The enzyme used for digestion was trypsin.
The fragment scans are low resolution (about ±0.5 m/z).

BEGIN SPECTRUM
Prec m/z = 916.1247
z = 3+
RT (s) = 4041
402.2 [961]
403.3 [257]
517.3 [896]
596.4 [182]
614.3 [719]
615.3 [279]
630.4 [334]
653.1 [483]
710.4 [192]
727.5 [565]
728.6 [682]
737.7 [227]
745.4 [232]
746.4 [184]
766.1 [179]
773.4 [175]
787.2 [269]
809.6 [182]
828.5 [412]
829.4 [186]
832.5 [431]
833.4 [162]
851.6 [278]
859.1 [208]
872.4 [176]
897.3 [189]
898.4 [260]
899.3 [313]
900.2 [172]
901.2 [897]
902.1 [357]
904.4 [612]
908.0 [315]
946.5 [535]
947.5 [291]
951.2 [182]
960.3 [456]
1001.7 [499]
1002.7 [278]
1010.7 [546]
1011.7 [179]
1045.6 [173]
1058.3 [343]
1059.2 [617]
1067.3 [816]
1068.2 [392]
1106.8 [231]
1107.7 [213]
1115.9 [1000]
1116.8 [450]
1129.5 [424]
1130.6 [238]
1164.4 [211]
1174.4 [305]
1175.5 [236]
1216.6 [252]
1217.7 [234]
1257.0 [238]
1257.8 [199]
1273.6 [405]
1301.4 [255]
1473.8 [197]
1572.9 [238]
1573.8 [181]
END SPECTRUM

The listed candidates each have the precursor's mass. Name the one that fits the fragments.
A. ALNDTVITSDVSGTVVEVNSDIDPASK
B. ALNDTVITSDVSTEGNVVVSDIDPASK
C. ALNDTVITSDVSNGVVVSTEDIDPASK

Choose A, ALNDTVITSDVSGTVVEVNSDIDPASK. Matched b and y ions by option: 24 for A, 17 for B and 16 for C.

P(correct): 99%
Ions assigned: 402.2 [y4], 403.3 [y4+i], 517.3 [y5], 596.4 [b6-H2O], 614.3 [b6], 615.3 [b6+i], 630.4 [y6], 710.4 [b7-NH3], 727.5 [b7], 728.6 [b15-H2O^2 or y14-H2O^2], 737.7 [y14^2 or b15^2], 745.4 [y7], 766.1 [y15^2], 787.2 [b16^2], 809.6 [y16^2], 828.5 [b8], 829.4 [b8+i], 832.5 [y8], 833.4 [y8+i], 851.6 [b17^2], 859.1 [y17^2], 901.2 [b18^2], 946.5 [y9], 947.5 [y9+i], 951.2 [y19-H2O^2], 960.3 [y19^2], 1001.7 [b20^2], 1010.7 [y20^2], 1045.6 [y10], 1059.2 [b21^2], 1067.3 [y21^2], 1115.9 [b22^2], 1129.5 [b11], 1130.6 [b11+i], 1164.4 [b23-H2O^2], 1174.4 [y11], 1175.5 [y11+i], 1216.6 [b12], 1217.7 [b12+i], 1257.0 [b25^2], 1273.6 [y12 or b13], 1473.8 [y14 or b15], 1572.9 [b16], 1573.8 [b16+i]